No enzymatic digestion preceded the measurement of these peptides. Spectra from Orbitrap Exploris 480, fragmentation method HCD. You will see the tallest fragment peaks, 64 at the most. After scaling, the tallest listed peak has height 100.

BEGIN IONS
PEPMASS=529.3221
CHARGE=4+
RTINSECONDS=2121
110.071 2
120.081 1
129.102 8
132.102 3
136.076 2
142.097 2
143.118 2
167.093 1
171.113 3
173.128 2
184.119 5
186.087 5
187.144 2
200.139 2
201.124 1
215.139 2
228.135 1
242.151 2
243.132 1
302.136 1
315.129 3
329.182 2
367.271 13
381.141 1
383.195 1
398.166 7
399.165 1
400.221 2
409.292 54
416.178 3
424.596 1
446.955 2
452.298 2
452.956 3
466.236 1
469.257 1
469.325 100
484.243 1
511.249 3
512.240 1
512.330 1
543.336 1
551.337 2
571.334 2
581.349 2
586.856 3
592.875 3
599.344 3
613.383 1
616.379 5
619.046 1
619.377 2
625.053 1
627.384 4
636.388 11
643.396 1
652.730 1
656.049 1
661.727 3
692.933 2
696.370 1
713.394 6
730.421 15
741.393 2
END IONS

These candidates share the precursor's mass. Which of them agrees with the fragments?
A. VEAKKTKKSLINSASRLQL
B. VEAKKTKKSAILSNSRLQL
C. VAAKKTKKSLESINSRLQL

Choice C, VAAKKTKKSLESINSRLQL. b and y ions that find a matching peak: 5 for A, 8 for B and 13 for C.

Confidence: 99%
Interpreted peaks: 730.421 -> y6, 636.388 -> b12 2+, 713.394 -> y6-NH3, 616.379 -> y5, 627.384 -> b12-H2O 2+, 661.727 -> b18 3+, 171.113 -> b2, 599.344 -> y5-NH3, 132.102 -> y1, 592.875 -> b11 2+, 143.118 -> a2, 581.349 -> b16 3+, 692.933 -> b13 2+, 619.377 -> b17 3+ 13C, 242.151 -> b3, 424.596 -> b12 3+, 243.132 -> y2-NH3, 619.046 -> b17 3+, 625.053 -> y16 3+